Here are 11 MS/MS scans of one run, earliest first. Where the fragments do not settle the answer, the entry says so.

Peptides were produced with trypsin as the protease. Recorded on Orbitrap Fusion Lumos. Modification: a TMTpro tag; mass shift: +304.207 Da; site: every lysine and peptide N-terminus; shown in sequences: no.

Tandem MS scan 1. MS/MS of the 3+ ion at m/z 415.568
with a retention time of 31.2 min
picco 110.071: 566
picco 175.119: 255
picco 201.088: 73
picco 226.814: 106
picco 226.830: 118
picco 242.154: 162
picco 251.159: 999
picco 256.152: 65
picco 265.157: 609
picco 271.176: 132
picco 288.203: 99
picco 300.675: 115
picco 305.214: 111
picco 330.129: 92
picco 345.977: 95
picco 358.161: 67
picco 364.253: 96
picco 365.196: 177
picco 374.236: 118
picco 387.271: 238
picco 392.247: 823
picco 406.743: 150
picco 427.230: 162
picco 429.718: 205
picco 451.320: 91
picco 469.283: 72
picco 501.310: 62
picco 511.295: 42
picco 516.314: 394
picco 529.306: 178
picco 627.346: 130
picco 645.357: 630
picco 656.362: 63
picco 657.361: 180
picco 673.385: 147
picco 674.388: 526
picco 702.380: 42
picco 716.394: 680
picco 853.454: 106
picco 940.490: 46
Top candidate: SHAEEVIR
How sure: 99%
Measured neutral mass: 1243.682 Da
Fragment annotation:
picco 110.071: 566 [imm(H)]
picco 175.119: 255 [y1]
picco 201.088: 73 [int. AE]
picco 226.814: 106 [?]
picco 226.830: 118 [?]
picco 242.154: 162 [?]
picco 251.159: 999 [?]
picco 256.152: 65 [b2-H2O 2+]
picco 265.157: 609 [b2 2+]
picco 271.176: 132 [y2-NH3]
picco 288.203: 99 [y2]
picco 300.675: 115 [b3 2+]
picco 305.214: 111 [intact tag]
picco 330.129: 92 [int. AEE]
picco 345.977: 95 [?]
picco 358.161: 67 [int. EEV]
picco 364.253: 96 [a1]
picco 365.196: 177 [b4 2+]
picco 374.236: 118 [?]
picco 387.271: 238 [y3]
picco 392.247: 823 [b1]
picco 406.743: 150 [?]
picco 427.230: 162 [y7 2+]
picco 429.718: 205 [b5 2+]
picco 451.320: 91 [?]
picco 469.283: 72 [?]
picco 501.310: 62 [a2]
picco 511.295: 42 [b2-H2O]
picco 516.314: 394 [y4]
picco 529.306: 178 [b2]
picco 627.346: 130 [y5-H2O]
picco 645.357: 630 [y5]
picco 656.362: 63 [?]
picco 657.361: 180 [?]
picco 673.385: 147 [?]
picco 674.388: 526 [?]
picco 702.380: 42 [?]
picco 716.394: 680 [y6]
picco 853.454: 106 [y7]
picco 940.490: 46 [?]

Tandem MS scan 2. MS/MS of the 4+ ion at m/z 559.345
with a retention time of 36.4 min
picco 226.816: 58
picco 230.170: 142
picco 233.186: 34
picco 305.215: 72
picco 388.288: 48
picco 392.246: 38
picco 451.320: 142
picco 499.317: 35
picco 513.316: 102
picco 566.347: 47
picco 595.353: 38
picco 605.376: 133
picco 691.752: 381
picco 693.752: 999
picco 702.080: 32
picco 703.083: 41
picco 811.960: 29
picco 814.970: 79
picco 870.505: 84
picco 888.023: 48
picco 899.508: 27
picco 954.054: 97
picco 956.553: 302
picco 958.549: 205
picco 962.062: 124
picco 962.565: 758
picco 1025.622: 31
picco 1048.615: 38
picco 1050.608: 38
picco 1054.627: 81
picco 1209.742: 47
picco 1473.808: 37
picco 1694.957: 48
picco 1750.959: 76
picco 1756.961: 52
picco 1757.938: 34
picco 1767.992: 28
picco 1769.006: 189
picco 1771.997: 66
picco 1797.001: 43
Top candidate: SGSGKPNKDK
How sure: 90%
Measured neutral mass: 2233.351 Da
Fragment annotation:
picco 226.816: 58 [?]
picco 230.170: 142 [?]
picco 233.186: 34 [?]
picco 305.215: 72 [intact tag]
picco 388.288: 48 [?]
picco 392.246: 38 [b1]
picco 451.320: 142 [y1]
picco 499.317: 35 [?]
picco 513.316: 102 [b5 2+]
picco 566.347: 47 [y2]
picco 595.353: 38 [b9 3+]
picco 605.376: 133 [y5 2+]
picco 691.752: 381 [?]
picco 693.752: 999 [?]
picco 702.080: 32 [?]
picco 703.083: 41 [?]
picco 811.960: 29 [?]
picco 814.970: 79 [?]
picco 870.505: 84 [?]
picco 888.023: 48 [?]
picco 899.508: 27 [?]
picco 954.054: 97 [?]
picco 956.553: 302 [?]
picco 958.549: 205 [?]
picco 962.062: 124 [?]
picco 962.565: 758 [?]
picco 1025.622: 31 [b5]
picco 1048.615: 38 [?]
picco 1050.608: 38 [?]
picco 1054.627: 81 [?]
picco 1209.742: 47 [y5]
picco 1473.808: 37 [?]
picco 1694.957: 48 [?]
picco 1750.959: 76 [?]
picco 1756.961: 52 [?]
picco 1757.938: 34 [?]
picco 1767.992: 28 [?]
picco 1769.006: 189 [?]
picco 1771.997: 66 [?]
picco 1797.001: 43 [?]

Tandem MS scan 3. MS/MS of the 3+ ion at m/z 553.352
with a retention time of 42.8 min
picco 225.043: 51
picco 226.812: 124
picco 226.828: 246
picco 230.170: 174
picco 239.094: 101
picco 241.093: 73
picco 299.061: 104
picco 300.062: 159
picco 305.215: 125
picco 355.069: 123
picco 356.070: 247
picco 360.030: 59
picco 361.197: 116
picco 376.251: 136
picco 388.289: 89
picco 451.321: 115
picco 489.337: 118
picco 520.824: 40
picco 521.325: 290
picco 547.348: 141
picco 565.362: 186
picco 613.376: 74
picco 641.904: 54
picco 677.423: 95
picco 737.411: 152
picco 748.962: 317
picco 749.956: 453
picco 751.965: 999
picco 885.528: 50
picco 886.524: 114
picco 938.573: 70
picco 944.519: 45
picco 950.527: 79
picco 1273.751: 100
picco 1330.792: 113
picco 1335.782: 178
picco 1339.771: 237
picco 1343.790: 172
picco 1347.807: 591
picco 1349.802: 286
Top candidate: ALKGDNK
How sure: 90%
Measured neutral mass: 1657.034 Da
Fragment annotation:
picco 225.043: 51 [?]
picco 226.812: 124 [?]
picco 226.828: 246 [?]
picco 230.170: 174 [?]
picco 239.094: 101 [?]
picco 241.093: 73 [?]
picco 299.061: 104 [?]
picco 300.062: 159 [?]
picco 305.215: 125 [intact tag]
picco 355.069: 123 [?]
picco 356.070: 247 [?]
picco 360.030: 59 [?]
picco 361.197: 116 [?]
picco 376.251: 136 [b1]
picco 388.289: 89 [?]
picco 451.321: 115 [y1]
picco 489.337: 118 [b2]
picco 520.824: 40 [?]
picco 521.325: 290 [?]
picco 547.348: 141 [b5 2+]
picco 565.362: 186 [y2]
picco 613.376: 74 [?]
picco 641.904: 54 [y6 2+]
picco 677.423: 95 [?]
picco 737.411: 152 [y4]
picco 748.962: 317 [?]
picco 749.956: 453 [?]
picco 751.965: 999 [?]
picco 885.528: 50 [?]
picco 886.524: 114 [?]
picco 938.573: 70 [?]
picco 944.519: 45 [?]
picco 950.527: 79 [?]
picco 1273.751: 100 [?]
picco 1330.792: 113 [?]
picco 1335.782: 178 [?]
picco 1339.771: 237 [?]
picco 1343.790: 172 [?]
picco 1347.807: 591 [?]
picco 1349.802: 286 [?]

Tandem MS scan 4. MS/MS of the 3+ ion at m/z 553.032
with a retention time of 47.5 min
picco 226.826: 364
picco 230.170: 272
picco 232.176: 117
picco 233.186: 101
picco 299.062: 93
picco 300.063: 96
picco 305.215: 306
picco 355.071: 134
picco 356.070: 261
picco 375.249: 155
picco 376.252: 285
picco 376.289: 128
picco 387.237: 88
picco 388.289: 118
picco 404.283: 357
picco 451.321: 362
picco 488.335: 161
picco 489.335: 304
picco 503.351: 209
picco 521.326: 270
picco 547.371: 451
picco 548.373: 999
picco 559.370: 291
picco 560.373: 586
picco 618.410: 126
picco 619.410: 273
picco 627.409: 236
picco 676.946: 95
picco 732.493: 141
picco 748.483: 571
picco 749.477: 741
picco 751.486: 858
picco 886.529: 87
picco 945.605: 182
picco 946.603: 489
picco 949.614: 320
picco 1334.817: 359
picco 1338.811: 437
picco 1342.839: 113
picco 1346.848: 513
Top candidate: VVAEAKK
How sure: 65%
Alternative assignments: anything else - 35%
Measured neutral mass: 1656.074 Da
Fragment annotation:
picco 226.826: 364 [?]
picco 230.170: 272 [?]
picco 232.176: 117 [?]
picco 233.186: 101 [?]
picco 299.062: 93 [?]
picco 300.063: 96 [?]
picco 305.215: 306 [intact tag]
picco 355.071: 134 [?]
picco 356.070: 261 [?]
picco 375.249: 155 [?]
picco 376.252: 285 [?]
picco 376.289: 128 [a1]
picco 387.237: 88 [?]
picco 388.289: 118 [?]
picco 404.283: 357 [b1]
picco 451.321: 362 [y1]
picco 488.335: 161 [?]
picco 489.335: 304 [?]
picco 503.351: 209 [b2]
picco 521.326: 270 [?]
picco 547.371: 451 [?]
picco 548.373: 999 [?]
picco 559.370: 291 [?]
picco 560.373: 586 [?]
picco 618.410: 126 [y6-H2O 2+]
picco 619.410: 273 [?]
picco 627.409: 236 [y6 2+]
picco 676.946: 95 [?]
picco 732.493: 141 [?]
picco 748.483: 571 [?]
picco 749.477: 741 [?]
picco 751.486: 858 [?]
picco 886.529: 87 [?]
picco 945.605: 182 [?]
picco 946.603: 489 [?]
picco 949.614: 320 [?]
picco 1334.817: 359 [?]
picco 1338.811: 437 [?]
picco 1342.839: 113 [?]
picco 1346.848: 513 [?]

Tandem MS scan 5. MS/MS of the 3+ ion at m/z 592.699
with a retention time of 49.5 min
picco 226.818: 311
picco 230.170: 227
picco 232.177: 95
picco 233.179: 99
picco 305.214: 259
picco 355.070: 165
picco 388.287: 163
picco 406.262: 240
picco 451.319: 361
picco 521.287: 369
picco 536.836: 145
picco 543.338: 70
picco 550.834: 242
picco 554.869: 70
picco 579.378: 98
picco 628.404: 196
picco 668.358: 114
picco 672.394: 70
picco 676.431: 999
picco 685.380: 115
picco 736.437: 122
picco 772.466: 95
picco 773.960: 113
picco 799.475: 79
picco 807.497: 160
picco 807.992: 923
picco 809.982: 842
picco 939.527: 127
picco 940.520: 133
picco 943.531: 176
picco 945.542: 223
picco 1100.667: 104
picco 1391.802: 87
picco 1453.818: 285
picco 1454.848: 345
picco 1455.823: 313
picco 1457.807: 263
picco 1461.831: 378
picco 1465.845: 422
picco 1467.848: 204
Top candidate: TDFKPQK
How sure: 99%
Measured neutral mass: 1775.075 Da
Fragment annotation:
picco 226.818: 311 [?]
picco 230.170: 227 [?]
picco 232.177: 95 [?]
picco 233.179: 99 [?]
picco 305.214: 259 [intact tag]
picco 355.070: 165 [?]
picco 388.287: 163 [?]
picco 406.262: 240 [b1]
picco 451.319: 361 [y1]
picco 521.287: 369 [b2]
picco 536.836: 145 [?]
picco 543.338: 70 [?]
picco 550.834: 242 [b4 2+]
picco 554.869: 70 [y4 2+]
picco 579.378: 98 [y2]
picco 628.404: 196 [y5 2+]
picco 668.358: 114 [b3]
picco 672.394: 70 [?]
picco 676.431: 999 [y3]
picco 685.380: 115 [?]
picco 736.437: 122 [?]
picco 772.466: 95 [?]
picco 773.960: 113 [?]
picco 799.475: 79 [?]
picco 807.497: 160 [?]
picco 807.992: 923 [?]
picco 809.982: 842 [?]
picco 939.527: 127 [?]
picco 940.520: 133 [?]
picco 943.531: 176 [?]
picco 945.542: 223 [?]
picco 1100.667: 104 [b4]
picco 1391.802: 87 [?]
picco 1453.818: 285 [?]
picco 1454.848: 345 [?]
picco 1455.823: 313 [?]
picco 1457.807: 263 [?]
picco 1461.831: 378 [?]
picco 1465.845: 422 [?]
picco 1467.848: 204 [?]

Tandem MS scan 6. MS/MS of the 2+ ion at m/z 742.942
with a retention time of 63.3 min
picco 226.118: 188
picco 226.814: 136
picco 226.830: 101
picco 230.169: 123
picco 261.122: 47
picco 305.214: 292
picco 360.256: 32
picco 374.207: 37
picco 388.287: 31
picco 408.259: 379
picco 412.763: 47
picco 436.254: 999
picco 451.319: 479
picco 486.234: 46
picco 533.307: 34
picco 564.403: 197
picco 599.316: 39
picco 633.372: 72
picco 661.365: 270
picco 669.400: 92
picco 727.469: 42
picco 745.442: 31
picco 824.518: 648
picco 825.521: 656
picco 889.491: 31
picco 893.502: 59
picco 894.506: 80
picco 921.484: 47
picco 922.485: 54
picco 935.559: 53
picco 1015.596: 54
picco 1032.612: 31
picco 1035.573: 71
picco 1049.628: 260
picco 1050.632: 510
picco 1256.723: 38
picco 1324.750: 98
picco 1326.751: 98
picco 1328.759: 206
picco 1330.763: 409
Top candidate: MPQPYIK
How sure: 99%
Measured neutral mass: 1483.869 Da
Fragment annotation:
picco 226.118: 188 [int. PQ]
picco 226.814: 136 [?]
picco 226.830: 101 [?]
picco 230.169: 123 [?]
picco 261.122: 47 [int. PY]
picco 305.214: 292 [intact tag]
picco 360.256: 32 [?]
picco 374.207: 37 [int. PYI]
picco 388.287: 31 [?]
picco 408.259: 379 [a1]
picco 412.763: 47 [y4 2+]
picco 436.254: 999 [b1]
picco 451.319: 479 [y1]
picco 486.234: 46 [int. PQPY]
picco 533.307: 34 [b2]
picco 564.403: 197 [y2]
picco 599.316: 39 [int. PQPYI]
picco 633.372: 72 [a3]
picco 661.365: 270 [b3]
picco 669.400: 92 [?]
picco 727.469: 42 [y3]
picco 745.442: 31 [?]
picco 824.518: 648 [y4]
picco 825.521: 656 [y4 13C]
picco 889.491: 31 [?]
picco 893.502: 59 [?]
picco 894.506: 80 [?]
picco 921.484: 47 [b5]
picco 922.485: 54 [b5 13C]
picco 935.559: 53 [y5-NH3]
picco 1015.596: 54 [?]
picco 1032.612: 31 [y6-NH3]
picco 1035.573: 71 [?]
picco 1049.628: 260 [y6]
picco 1050.632: 510 [?]
picco 1256.723: 38 [?]
picco 1324.750: 98 [?]
picco 1326.751: 98 [?]
picco 1328.759: 206 [?]
picco 1330.763: 409 [?]

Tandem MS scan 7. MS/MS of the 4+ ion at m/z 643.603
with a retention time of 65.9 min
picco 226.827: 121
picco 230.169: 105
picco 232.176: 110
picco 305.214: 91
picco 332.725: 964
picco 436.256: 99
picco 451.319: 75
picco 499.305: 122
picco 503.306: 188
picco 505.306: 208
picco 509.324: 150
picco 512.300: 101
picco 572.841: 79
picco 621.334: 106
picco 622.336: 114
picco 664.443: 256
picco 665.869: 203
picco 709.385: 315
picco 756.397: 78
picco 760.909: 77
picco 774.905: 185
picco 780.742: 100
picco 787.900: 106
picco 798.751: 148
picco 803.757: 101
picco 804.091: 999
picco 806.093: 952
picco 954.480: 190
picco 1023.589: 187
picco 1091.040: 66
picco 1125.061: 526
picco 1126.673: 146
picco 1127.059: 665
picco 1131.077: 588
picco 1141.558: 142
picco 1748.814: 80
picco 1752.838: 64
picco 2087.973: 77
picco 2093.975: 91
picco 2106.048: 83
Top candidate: MKEFGESMPFDGKR
How sure: 99%
Measured neutral mass: 2570.383 Da
Fragment annotation:
picco 226.827: 121 [?]
picco 230.169: 105 [?]
picco 232.176: 110 [?]
picco 305.214: 91 [intact tag]
picco 332.725: 964 [y3 2+]
picco 436.256: 99 [b1]
picco 451.319: 75 [?]
picco 499.305: 122 [b3 2+]
picco 503.306: 188 [?]
picco 505.306: 208 [?]
picco 509.324: 150 [?]
picco 512.300: 101 [y6 2+]
picco 572.841: 79 [b4 2+]
picco 621.334: 106 [y8 2+]
picco 622.336: 114 [?]
picco 664.443: 256 [y3]
picco 665.869: 203 [b6 2+]
picco 709.385: 315 [b7 2+]
picco 756.397: 78 [?]
picco 760.909: 77 [?]
picco 774.905: 185 [b8 2+]
picco 780.742: 100 [?]
picco 787.900: 106 [y11 2+]
picco 798.751: 148 [?]
picco 803.757: 101 [?]
picco 804.091: 999 [?]
picco 806.093: 952 [?]
picco 954.480: 190 [b11 2+]
picco 1023.589: 187 [y6]
picco 1091.040: 66 [?]
picco 1125.061: 526 [?]
picco 1126.673: 146 [?]
picco 1127.059: 665 [?]
picco 1131.077: 588 [?]
picco 1141.558: 142 [?]
picco 1748.814: 80 [?]
picco 1752.838: 64 [?]
picco 2087.973: 77 [?]
picco 2093.975: 91 [?]
picco 2106.048: 83 [?]

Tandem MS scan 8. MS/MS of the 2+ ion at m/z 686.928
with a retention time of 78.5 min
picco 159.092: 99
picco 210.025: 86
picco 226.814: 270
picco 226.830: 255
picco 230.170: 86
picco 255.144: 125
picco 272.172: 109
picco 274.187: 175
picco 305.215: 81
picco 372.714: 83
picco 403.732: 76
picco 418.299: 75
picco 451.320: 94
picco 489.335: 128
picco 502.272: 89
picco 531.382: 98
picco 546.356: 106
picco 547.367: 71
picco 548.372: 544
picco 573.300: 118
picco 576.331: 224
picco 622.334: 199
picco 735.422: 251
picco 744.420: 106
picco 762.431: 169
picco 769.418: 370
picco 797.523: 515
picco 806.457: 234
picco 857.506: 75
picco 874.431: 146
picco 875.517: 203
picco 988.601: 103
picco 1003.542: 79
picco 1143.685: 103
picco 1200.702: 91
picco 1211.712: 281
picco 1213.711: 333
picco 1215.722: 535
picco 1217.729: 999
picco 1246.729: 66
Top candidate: GVDVSIILPR
How sure: 99%
Measured neutral mass: 1371.841 Da
Fragment annotation:
picco 159.092: 99 [?]
picco 210.025: 86 [?]
picco 226.814: 270 [?]
picco 226.830: 255 [?]
picco 230.170: 86 [?]
picco 255.144: 125 [y2-NH3]
picco 272.172: 109 [y2]
picco 274.187: 175 [?]
picco 305.215: 81 [intact tag]
picco 372.714: 83 [?]
picco 403.732: 76 [?]
picco 418.299: 75 [?]
picco 451.320: 94 [?]
picco 489.335: 128 [?]
picco 502.272: 89 [?]
picco 531.382: 98 [?]
picco 546.356: 106 [?]
picco 547.367: 71 [?]
picco 548.372: 544 [?]
picco 573.300: 118 [?]
picco 576.331: 224 [b3]
picco 622.334: 199 [?]
picco 735.422: 251 [?]
picco 744.420: 106 [b5-H2O]
picco 762.431: 169 [b5]
picco 769.418: 370 [?]
picco 797.523: 515 [y7]
picco 806.457: 234 [?]
picco 857.506: 75 [b6-H2O]
picco 874.431: 146 [?]
picco 875.517: 203 [b6]
picco 988.601: 103 [b7]
picco 1003.542: 79 [?]
picco 1143.685: 103 [?]
picco 1200.702: 91 [?]
picco 1211.712: 281 [?]
picco 1213.711: 333 [?]
picco 1215.722: 535 [?]
picco 1217.729: 999 [?]
picco 1246.729: 66 [?]

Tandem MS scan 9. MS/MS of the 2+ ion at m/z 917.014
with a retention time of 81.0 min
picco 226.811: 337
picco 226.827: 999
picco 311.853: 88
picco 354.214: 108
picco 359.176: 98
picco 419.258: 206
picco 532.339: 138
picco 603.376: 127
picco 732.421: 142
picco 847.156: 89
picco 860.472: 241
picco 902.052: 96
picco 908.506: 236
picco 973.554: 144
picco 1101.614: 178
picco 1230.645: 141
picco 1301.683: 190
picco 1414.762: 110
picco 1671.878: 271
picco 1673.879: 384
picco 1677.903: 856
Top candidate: NLAEQLGMSITPVR
How sure: 90%
Measured neutral mass: 1832.013 Da
Fragment annotation:
picco 226.811: 337 [?]
picco 226.827: 999 [?]
picco 311.853: 88 [?]
picco 354.214: 108 [y3-NH3]
picco 359.176: 98 [?]
picco 419.258: 206 [b1]
picco 532.339: 138 [b2]
picco 603.376: 127 [b3]
picco 732.421: 142 [b4]
picco 847.156: 89 [?]
picco 860.472: 241 [b5]
picco 902.052: 96 [?]
picco 908.506: 236 [precursor-NH3 2+]
picco 973.554: 144 [b6]
picco 1101.614: 178 [y10]
picco 1230.645: 141 [y11]
picco 1301.683: 190 [y12]
picco 1414.762: 110 [y13]
picco 1671.878: 271 [?]
picco 1673.879: 384 [?]
picco 1677.903: 856 [?]

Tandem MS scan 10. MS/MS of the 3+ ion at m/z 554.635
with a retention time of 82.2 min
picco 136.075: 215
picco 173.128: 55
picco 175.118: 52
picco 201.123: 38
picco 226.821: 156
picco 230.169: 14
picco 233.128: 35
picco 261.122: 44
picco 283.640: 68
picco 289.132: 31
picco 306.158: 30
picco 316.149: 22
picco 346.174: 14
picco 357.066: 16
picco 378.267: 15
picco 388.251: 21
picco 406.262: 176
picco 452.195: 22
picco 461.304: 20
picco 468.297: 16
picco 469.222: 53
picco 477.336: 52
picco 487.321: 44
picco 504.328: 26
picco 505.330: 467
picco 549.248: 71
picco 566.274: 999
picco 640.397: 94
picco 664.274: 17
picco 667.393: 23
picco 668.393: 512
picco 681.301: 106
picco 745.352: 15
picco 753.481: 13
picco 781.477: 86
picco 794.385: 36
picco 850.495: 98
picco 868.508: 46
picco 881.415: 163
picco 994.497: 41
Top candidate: TVYLSLDPYMR
How sure: 99%
Measured neutral mass: 1660.883 Da
Fragment annotation:
picco 136.075: 215 [imm(Y)]
picco 173.128: 55 [int. LS-CO]
picco 175.118: 52 [y1]
picco 201.123: 38 [int. LS]
picco 226.821: 156 [?]
picco 230.169: 14 [?]
picco 233.128: 35 [int. PY-CO]
picco 261.122: 44 [int. PY]
picco 283.640: 68 [y4 2+]
picco 289.132: 31 [y2-NH3]
picco 306.158: 30 [y2]
picco 316.149: 22 [int. SLD]
picco 346.174: 14 [?]
picco 357.066: 16 [?]
picco 378.267: 15 [a1]
picco 388.251: 21 [?]
picco 406.262: 176 [b1]
picco 452.195: 22 [y3-NH3]
picco 461.304: 20 [?]
picco 468.297: 16 [?]
picco 469.222: 53 [y3]
picco 477.336: 52 [a2]
picco 487.321: 44 [b2-H2O]
picco 504.328: 26 [?]
picco 505.330: 467 [b2]
picco 549.248: 71 [y4-NH3]
picco 566.274: 999 [y4]
picco 640.397: 94 [a3]
picco 664.274: 17 [y5-NH3]
picco 667.393: 23 [?]
picco 668.393: 512 [b3]
picco 681.301: 106 [y5]
picco 745.352: 15 [?]
picco 753.481: 13 [a4]
picco 781.477: 86 [b4]
picco 794.385: 36 [y6]
picco 850.495: 98 [b5-H2O]
picco 868.508: 46 [b5]
picco 881.415: 163 [y7]
picco 994.497: 41 [y8]

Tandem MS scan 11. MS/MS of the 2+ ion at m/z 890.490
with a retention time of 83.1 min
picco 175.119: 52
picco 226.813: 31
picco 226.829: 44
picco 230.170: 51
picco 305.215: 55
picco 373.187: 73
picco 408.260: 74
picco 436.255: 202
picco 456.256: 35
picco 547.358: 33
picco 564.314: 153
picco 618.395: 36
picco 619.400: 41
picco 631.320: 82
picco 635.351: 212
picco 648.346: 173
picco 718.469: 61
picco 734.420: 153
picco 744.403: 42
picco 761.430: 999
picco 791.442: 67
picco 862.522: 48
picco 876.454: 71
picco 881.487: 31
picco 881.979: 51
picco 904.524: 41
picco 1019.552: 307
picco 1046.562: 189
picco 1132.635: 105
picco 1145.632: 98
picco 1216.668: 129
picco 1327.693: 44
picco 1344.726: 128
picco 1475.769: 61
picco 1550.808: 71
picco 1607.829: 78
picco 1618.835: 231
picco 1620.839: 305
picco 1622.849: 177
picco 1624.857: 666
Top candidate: MQAVGLDLPFQTR
How sure: 99%
Measured neutral mass: 1778.965 Da
Fragment annotation:
picco 175.119: 52 [y1]
picco 226.813: 31 [?]
picco 226.829: 44 [?]
picco 230.170: 51 [?]
picco 305.215: 55 [intact tag]
picco 373.187: 73 [int. PFQ]
picco 408.260: 74 [a1]
picco 436.255: 202 [b1]
picco 456.256: 35 [?]
picco 547.358: 33 [?]
picco 564.314: 153 [b2]
picco 618.395: 36 [?]
picco 619.400: 41 [?]
picco 631.320: 82 [y5-NH3]
picco 635.351: 212 [b3]
picco 648.346: 173 [y5]
picco 718.469: 61 [?]
picco 734.420: 153 [b4]
picco 744.403: 42 [y6-NH3]
picco 761.430: 999 [y6]
picco 791.442: 67 [b5]
picco 862.522: 48 [?]
picco 876.454: 71 [y7]
picco 881.487: 31 [precursor-H2O 2+]
picco 881.979: 51 [precursor-NH3 2+]
picco 904.524: 41 [b6]
picco 1019.552: 307 [b7]
picco 1046.562: 189 [y9]
picco 1132.635: 105 [b8]
picco 1145.632: 98 [y10]
picco 1216.668: 129 [y11]
picco 1327.693: 44 [y12-NH3]
picco 1344.726: 128 [y12]
picco 1475.769: 61 [?]
picco 1550.808: 71 [?]
picco 1607.829: 78 [?]
picco 1618.835: 231 [?]
picco 1620.839: 305 [?]
picco 1622.849: 177 [?]
picco 1624.857: 666 [?]